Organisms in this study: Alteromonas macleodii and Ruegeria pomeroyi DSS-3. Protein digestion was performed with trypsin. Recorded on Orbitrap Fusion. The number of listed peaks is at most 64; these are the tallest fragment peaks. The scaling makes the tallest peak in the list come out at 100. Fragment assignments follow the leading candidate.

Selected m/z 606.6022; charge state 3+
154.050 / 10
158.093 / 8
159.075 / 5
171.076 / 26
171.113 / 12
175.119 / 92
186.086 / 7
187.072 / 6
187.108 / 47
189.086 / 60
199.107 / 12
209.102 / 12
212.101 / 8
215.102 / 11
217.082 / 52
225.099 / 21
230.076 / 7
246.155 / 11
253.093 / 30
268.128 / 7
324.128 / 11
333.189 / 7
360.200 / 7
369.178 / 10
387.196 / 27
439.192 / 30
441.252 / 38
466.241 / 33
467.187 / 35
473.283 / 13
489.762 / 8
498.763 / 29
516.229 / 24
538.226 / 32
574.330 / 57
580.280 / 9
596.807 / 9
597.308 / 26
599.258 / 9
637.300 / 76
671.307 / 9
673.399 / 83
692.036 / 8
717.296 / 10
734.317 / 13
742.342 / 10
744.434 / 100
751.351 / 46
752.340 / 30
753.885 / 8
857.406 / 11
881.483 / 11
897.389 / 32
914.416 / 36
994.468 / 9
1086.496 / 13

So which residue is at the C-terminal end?
R, that is, arginine.

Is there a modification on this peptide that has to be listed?
The answer is no.

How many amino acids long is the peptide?
17 residues long.

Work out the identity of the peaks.
158.093 y(1)-NH3, 175.119 y(1), 189.086 a(2), 217.082 b(2), 246.155 y(2), 466.241 y(4), 516.229 PTSTE internal, 580.280 y(5), 599.258 y(11)-H2O²⁺, 637.300 y(6), 734.317 y(7)-NH3, 751.351 y(7), 897.389 y(8)-NH3, 914.416 y(8), 1086.496 y(10)

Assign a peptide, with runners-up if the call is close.
SEPTSTETAYNGNGYAR
ID confidence: near certain
Likely also present: DVDHAVTLANR, 2+, precursor 605.81. Ions: 215.102 b(2), 360.200 y(3), 467.187 b(4), 473.283 y(4), 538.226 b(5), 574.330 y(5), 673.399 y(6), 744.434 y(7)